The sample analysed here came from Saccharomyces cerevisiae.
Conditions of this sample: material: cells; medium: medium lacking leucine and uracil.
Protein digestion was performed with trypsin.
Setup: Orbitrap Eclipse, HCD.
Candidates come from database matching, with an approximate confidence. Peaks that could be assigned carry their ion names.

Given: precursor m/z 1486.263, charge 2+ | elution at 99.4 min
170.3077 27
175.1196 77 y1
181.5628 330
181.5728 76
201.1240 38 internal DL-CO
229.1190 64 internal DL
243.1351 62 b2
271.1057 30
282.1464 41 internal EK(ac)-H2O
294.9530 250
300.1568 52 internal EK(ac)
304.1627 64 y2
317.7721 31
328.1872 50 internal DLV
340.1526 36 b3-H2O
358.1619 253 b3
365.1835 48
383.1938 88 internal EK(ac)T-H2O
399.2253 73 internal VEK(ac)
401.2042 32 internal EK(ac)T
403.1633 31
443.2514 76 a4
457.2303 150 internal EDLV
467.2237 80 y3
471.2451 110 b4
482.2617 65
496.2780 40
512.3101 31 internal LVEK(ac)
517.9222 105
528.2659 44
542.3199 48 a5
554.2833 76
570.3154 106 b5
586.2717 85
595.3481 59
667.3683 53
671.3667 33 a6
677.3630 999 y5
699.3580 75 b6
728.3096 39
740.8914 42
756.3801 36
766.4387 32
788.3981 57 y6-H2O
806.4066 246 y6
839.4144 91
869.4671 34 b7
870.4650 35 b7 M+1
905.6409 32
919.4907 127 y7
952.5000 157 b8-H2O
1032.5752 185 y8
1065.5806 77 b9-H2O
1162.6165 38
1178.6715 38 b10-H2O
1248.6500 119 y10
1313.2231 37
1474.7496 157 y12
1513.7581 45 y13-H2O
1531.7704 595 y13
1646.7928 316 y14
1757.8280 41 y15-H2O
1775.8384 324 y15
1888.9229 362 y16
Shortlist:
1. IEDLVEK(ac)TILEDGPESELLEPLYER (prob. 0.99)
Modified residues: acetylation on K7; Formula: C132H211N29O48; Explained intensity: 77%; Bonds covered: 19 of 24; Protein: ABC transporter ATP-binding protein ARB1 (ARB1, P40024); Position in protein: 169-193; Taxon: Saccharomyces cerevisiae; Stretches of unproven order: I1-E2, T8-I9, P14-E15, S16-E17, P21-L22